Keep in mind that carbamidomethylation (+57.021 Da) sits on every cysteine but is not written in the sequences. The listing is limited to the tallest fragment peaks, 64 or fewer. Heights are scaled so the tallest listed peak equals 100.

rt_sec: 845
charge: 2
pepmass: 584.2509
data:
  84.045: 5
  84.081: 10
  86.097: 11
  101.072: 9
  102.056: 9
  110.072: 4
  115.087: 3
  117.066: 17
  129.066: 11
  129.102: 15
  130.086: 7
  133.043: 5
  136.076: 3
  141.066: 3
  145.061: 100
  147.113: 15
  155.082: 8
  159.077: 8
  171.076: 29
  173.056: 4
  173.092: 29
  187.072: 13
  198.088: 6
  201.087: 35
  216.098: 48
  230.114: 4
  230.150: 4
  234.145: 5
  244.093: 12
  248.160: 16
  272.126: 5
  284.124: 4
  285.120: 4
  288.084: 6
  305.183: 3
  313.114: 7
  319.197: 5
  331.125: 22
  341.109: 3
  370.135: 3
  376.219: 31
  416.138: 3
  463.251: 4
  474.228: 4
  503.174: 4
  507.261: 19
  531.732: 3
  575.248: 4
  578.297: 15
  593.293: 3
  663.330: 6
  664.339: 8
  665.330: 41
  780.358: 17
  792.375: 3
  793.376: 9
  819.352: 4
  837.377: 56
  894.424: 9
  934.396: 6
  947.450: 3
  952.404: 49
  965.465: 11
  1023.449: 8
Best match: SGADGDSAMGATK, probability 0.99
Mods: none; Calculated monoisotopic mass: 1166.4874 Da; Precursor error: -0.1 ppm; Cleavages seen: 11 of 12; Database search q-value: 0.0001; Protein match: Ankyrin repeat protein 1 (GL50803_0016532, A0A644FAC6); Residues the ladder does not order: S1-G2
Fragment ions:
- 84.081: immonium K-NH3
- 101.072: int(GA-CO)
- 117.066: a2
- 129.066: int(GA)
- 129.102: y1-H2O
- 130.086: y1-NH3
- 141.066: int(SA-H2O)
- 145.061: b2
- 147.113: y1
- 155.082: int(AT-H2O)
- 159.077: int(SA)
- 173.056: int(DG)
- 173.092: int(AT)
- 187.072: int(AD)
- 198.088: b3-H2O
- 216.098: b3
- 230.114: int(GAT)
- 230.150: y2-H2O
- 244.093: int(GAD)
- 248.160: y2
- 288.084: int(DGD)
- 313.114: b4-H2O
- 319.197: y3
- 331.125: b4
- 370.135: b5-H2O
- 376.219: y4
- 503.174: b6
- 507.261: y5
- 531.732: y12-H2O(2+)
- 575.248: p-H2O(2+)
- 578.297: y6
- 665.330: y7
- 780.358: y8
- 837.377: y9
- 934.396: y10-H2O
- 952.404: y10
- 1023.449: y11
Another precursor seems to contribute: AEATEAESAASK (2+, m/z 582.77): b2 201.087, y2 234.145, b3 272.126, y3 305.183, y5 463.251, y7 663.330, y8 792.375

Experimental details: The analysed material came from Giardia lamblia ATCC 50803. The sample: material: trophozoite cells; medium: TYI-S-33; strain: WB-C6; genotype: parental, metronidazole sensitive. The proteins were cleaved with trypsin. Note that the data were acquired on Q Exactive Plus with HCD fragmentation.